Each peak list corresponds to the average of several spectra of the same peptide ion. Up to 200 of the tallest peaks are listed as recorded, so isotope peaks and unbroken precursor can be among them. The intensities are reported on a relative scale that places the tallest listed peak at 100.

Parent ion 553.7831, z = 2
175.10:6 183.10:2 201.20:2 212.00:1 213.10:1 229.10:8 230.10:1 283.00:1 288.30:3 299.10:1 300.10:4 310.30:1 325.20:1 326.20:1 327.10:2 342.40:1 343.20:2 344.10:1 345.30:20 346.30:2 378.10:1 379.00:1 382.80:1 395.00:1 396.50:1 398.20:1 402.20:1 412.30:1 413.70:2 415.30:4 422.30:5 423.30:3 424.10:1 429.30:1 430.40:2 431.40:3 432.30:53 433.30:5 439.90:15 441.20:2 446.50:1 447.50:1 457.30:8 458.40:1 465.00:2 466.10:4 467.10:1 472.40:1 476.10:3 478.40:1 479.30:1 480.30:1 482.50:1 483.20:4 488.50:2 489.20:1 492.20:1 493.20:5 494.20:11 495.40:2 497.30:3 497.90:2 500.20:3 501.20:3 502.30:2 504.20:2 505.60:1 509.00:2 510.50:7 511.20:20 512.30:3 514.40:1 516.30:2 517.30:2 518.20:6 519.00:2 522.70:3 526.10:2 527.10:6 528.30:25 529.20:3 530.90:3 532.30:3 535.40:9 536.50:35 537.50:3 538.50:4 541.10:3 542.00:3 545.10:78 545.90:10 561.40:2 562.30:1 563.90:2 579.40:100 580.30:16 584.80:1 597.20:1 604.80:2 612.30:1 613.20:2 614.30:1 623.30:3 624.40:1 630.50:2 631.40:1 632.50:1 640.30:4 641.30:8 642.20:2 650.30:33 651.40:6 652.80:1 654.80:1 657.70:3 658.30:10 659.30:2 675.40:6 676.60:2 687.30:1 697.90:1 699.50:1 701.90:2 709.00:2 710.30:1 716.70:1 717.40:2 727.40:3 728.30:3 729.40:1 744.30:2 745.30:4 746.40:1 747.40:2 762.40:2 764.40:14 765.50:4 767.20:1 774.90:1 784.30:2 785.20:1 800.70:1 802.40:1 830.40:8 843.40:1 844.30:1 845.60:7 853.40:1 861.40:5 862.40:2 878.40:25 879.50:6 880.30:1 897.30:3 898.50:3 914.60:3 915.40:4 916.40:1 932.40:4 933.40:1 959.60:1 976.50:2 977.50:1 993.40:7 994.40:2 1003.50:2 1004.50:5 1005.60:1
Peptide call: LDNNAFSGLR, 99%
Theoretical neutral mass: 1105.5516 Da
Protein match: Sulfite reductase [NADPH] subunit beta (sir1, Q1K9C2)
Position in protein: 1313-1322
Order not fixed by the main ion series: none
Assignments:
175.10 y(1)+
229.10 b(2)+
288.30 y(2)+
343.20 b(3)+
345.30 y(3)+
415.30 y(4)-NH3+
432.30 y(4)+
433.30 y(4)+ 13C
439.90 y(8)++
457.30 b(4)+
458.40 b(4)+ 13C
511.20 b(5)-NH3+
512.30 b(5)-NH3+ 13C
528.30 b(5)+
529.20 b(5)+ 13C
545.10 precursor-H2O++
579.40 y(5)+
580.30 y(5)+ 13C
650.30 y(6)+
651.40 y(6)+ 13C
658.30 b(6)-NH3+
659.30 b(6)-NH3+ 13C
675.40 b(6)+
676.60 b(6)+ 13C
745.30 b(7)-NH3+
746.40 b(7)-NH3+ 13C
764.40 y(7)+
765.50 y(7)+ 13C
861.40 y(8)-NH3+
862.40 y(8)-NH3+ 13C
878.40 y(8)+
879.50 y(8)+ 13C
914.60 b(9)-H2O+
915.40 b(9)-NH3+
916.40 b(9)-NH3+ 13C
932.40 b(9)+
933.40 b(9)+ 13C
993.40 y(9)+
994.40 y(9)+ 13C

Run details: Source species: Schizosaccharomyces pombe. Fragment ions were generated by CID. The fragment scans are low resolution (about ±0.5 m/z).